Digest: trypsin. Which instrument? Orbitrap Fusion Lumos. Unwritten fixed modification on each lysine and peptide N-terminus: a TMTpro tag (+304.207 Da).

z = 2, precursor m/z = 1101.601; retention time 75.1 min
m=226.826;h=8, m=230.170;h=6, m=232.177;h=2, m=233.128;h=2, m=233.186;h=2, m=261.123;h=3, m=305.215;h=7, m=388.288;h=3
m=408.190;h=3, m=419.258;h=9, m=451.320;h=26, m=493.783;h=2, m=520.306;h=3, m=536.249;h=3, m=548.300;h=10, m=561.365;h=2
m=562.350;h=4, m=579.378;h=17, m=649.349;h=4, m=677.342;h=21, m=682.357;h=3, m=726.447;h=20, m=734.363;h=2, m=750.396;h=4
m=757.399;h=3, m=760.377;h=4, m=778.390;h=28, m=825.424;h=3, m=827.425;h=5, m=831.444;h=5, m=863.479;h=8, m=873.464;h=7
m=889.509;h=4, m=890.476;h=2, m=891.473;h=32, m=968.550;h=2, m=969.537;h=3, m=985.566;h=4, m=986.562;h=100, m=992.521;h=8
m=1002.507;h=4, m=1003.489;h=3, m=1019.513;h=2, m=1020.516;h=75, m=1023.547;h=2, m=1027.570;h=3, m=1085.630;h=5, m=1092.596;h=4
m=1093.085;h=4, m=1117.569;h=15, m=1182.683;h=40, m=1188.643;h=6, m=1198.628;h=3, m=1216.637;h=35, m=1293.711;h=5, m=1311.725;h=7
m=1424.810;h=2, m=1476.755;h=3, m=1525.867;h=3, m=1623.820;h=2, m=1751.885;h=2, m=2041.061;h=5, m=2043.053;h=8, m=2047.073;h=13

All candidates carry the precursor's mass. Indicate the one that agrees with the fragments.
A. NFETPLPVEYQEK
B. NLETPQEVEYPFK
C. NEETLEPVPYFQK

C, peptide NEETLEPVPYFQK. Matched ions (b and y): 3 for A, 3 for B and 21 for C.

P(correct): 99%
Explained peaks:
m/z 986.562: y5
m/z 1020.516: b6
m/z 1182.683: y7
m/z 1216.637: b8
m/z 891.473: b5
m/z 778.390: b4
m/z 451.320: y1
m/z 677.342: b3
m/z 726.447: y3
m/z 579.378: y2
m/z 1117.569: b7
m/z 548.300: b2
m/z 419.258: b1
m/z 863.479: a5
m/z 992.521: a6
m/z 1311.725: y8
m/z 873.464: b5-H2O
m/z 305.215: cleaved tag
m/z 1188.643: a8
m/z 1085.630: y6
m/z 1293.711: y8-H2O
m/z 649.349: a3
m/z 750.396: a4
m/z 1002.507: b6-H2O
m/z 1093.085: prec-NH3++
m/z 760.377: b4-H2O
m/z 889.509: y4
m/z 562.350: y2-NH3
m/z 1092.596: prec-H2O++
m/z 536.249: int. PYFQ
m/z 1476.755: b10
m/z 1525.867: y10
m/z 1003.489: b6-NH3
m/z 408.190: int. PYF
m/z 261.123: int. PY
m/z 520.306: a2
m/z 1198.628: b8-H2O
m/z 969.537: y5-NH3
m/z 233.128: int. PY-CO
m/z 1424.810: y9
m/z 561.365: y2-H2O
m/z 1751.885: b12
m/z 1623.820: b11